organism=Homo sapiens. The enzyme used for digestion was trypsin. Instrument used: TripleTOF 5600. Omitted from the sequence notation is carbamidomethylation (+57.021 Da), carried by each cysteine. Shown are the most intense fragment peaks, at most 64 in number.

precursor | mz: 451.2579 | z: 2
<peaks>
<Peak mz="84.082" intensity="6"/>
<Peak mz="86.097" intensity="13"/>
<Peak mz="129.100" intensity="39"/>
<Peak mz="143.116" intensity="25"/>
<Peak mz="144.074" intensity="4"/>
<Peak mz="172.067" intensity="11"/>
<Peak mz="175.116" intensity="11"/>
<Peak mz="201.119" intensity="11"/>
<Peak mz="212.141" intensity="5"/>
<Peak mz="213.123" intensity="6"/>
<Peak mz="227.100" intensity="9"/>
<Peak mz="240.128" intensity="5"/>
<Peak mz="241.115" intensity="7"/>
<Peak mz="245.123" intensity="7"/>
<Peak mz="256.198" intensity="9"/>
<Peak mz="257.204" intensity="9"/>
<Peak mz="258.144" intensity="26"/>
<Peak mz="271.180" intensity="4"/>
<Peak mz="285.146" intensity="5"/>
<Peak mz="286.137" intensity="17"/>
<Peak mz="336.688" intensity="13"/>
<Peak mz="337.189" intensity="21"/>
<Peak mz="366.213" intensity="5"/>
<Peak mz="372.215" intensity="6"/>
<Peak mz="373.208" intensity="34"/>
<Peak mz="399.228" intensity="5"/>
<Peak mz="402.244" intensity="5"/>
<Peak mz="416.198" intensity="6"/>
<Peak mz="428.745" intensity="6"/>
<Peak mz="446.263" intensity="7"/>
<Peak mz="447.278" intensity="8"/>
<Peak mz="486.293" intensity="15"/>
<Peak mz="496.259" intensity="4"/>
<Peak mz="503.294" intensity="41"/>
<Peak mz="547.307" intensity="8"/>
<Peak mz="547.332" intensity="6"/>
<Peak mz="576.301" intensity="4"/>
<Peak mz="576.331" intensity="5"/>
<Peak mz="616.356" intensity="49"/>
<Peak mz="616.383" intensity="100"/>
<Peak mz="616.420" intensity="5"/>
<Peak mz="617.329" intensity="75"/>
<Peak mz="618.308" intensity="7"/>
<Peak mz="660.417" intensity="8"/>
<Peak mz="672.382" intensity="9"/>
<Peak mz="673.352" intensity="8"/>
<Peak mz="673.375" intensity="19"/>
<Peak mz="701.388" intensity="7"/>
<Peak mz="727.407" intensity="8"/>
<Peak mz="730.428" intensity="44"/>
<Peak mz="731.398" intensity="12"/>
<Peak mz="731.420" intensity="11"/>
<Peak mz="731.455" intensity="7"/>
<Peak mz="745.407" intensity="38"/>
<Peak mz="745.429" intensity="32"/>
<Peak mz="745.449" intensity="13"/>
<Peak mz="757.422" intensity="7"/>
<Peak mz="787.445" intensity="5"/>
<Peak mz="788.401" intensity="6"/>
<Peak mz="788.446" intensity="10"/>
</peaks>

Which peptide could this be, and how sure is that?
GLDLTNLR (confidence 98%)

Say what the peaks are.
86.097: imm(L/I), 143.116: a2, 175.116: y1, 258.144: a3, 271.180: y2-NH3, 286.137: b3, 366.213: y6++, 399.228: b4, 402.244: y3, 503.294: y4, 616.383: y5, 727.407: b7, 731.398: y6

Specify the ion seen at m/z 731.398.
m/z 731.398, ion y6, the last 6 residues (DLTNLR), charge 1+.

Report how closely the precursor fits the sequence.
The deviation from the calculated m/z of 451.2587 is -1.8 ppm.

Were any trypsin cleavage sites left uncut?
It has none.

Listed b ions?
b3, b4 and b7.